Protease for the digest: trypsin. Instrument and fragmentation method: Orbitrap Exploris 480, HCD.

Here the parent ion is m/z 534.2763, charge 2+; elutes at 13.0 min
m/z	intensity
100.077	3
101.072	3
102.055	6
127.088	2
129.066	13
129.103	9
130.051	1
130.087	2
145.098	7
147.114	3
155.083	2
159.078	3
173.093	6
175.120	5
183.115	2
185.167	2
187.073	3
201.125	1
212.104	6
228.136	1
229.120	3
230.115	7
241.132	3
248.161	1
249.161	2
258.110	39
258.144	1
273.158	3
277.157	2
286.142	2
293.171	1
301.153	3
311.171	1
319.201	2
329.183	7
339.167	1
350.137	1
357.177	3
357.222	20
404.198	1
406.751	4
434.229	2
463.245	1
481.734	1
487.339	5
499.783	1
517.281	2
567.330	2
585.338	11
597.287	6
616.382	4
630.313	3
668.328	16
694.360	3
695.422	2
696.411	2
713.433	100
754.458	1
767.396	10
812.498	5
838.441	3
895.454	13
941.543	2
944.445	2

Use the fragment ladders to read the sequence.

The precursor at m/z 534.2763 with charge 2+ has a neutral mass of 1066.538 Da.

y series, C-terminal residue first, counted from water plus a proton (19.018):
y1 147.114: +128.096 = K
y2 248.161: +101.047 = T
y3 319.201: +71.040 = A
y4 434.229: +115.028 = D
y5 597.287: +163.058 = Y
y6 668.328: +71.041 = A
y7 767.396: +99.068 = V
y8 838.441: +71.045 = A
y9 895.454: +57.013 = G
From the final y ion to the full peptide (MH+): 172.09 = a gap that fits A + T (order open)

From a start of one proton (1.007), the b ions read from the N-terminal end:
b2 173.093: +172.086 = a gap that fits A + T (order open)
b3 230.115: +57.022 = G
b4 301.153: +71.038 = A

The steps fix <gap 172.086>GAVAYDATK, where a mass stands for residues that they leave open.

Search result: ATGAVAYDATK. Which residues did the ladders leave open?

Gap 172.086 -> AT (172.085)
Peptide mass: 1066.529 Da (calculated).

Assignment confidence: 0.99
Explained peaks:
- 129.103: y_1-H2O
- 130.087: y_1-NH3
- 145.098: a_2
- 147.114: y_1
- 155.083: b_2-H2O
- 173.093: b_2
- 212.104: b_3-H2O
- 228.136: internal GAV
- 230.115: b_3
- 248.161: y_2
- 273.158: a_4
- 301.153: b_4
- 319.201: y_3
- 329.183: internal TGAV
- 350.137: internal AYD
- 434.229: y_4
- 597.287: y_5
- 668.328: y_6
- 767.396: y_7
- 838.441: y_8
- 895.454: y_9